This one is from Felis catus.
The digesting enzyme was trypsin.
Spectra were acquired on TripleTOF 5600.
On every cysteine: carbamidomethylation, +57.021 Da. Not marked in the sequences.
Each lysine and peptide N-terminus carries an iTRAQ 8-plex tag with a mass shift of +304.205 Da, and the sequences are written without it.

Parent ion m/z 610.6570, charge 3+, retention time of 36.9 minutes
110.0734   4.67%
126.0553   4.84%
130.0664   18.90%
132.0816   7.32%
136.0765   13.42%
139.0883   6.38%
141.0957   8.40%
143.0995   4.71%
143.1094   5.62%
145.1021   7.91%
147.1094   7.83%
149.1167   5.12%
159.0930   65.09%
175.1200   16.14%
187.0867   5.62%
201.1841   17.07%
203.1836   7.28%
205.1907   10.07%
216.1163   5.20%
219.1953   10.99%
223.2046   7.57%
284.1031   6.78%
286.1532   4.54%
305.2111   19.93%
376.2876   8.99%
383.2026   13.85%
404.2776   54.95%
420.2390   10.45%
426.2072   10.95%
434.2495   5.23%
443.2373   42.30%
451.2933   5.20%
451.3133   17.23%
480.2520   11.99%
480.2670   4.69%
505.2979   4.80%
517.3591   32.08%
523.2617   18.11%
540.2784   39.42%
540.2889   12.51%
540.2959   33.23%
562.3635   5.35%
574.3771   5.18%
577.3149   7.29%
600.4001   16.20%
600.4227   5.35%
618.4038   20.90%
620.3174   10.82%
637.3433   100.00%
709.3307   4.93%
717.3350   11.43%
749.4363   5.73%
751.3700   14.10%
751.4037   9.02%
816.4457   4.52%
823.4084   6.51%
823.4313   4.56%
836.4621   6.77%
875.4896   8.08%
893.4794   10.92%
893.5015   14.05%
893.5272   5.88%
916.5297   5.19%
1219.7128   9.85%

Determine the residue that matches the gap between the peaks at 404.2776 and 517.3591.
They sit 113.0815 apart, and that matches leucine or isoleucine (L/I) (residue mass 113.0841).

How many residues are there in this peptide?
Residue count: 14.

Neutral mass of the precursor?
With 1.00728 as the proton mass, (m/z − 1.00728) × 3 = 1828.949 Da.

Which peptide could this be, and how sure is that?
VLTMSGWNPPPGNR
Conf.: 99%

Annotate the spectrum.
159.0930 = imm. W | 175.1200 = y1 | 305.2111 = cleaved tag | 376.2876 = a1 | 404.2776 = b1 | 426.2072 = y4-NH3 | 443.2373 = y4 | 517.3591 = b2 | 523.2617 = y5-NH3 | 540.2889 = y5 | 600.4001 = b3-H2O | 618.4038 = b3 | 620.3174 = y6-NH3 | 637.3433 = y6 | 749.4363 = b4 | 751.3700 = y7 | 875.4896 = b6-H2O | 893.5015 = b6

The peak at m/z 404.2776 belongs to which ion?
m/z 404.2776 is labelled b1, which refers to the first residue (V), charge 1+.

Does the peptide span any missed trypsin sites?
No missed cleavages.

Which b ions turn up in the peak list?
b1, b2, b3, b4 and b6.

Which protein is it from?
Clustered mitochondria protein homolog (CLUH, A0ABI8AGX8), residues 412 to 425.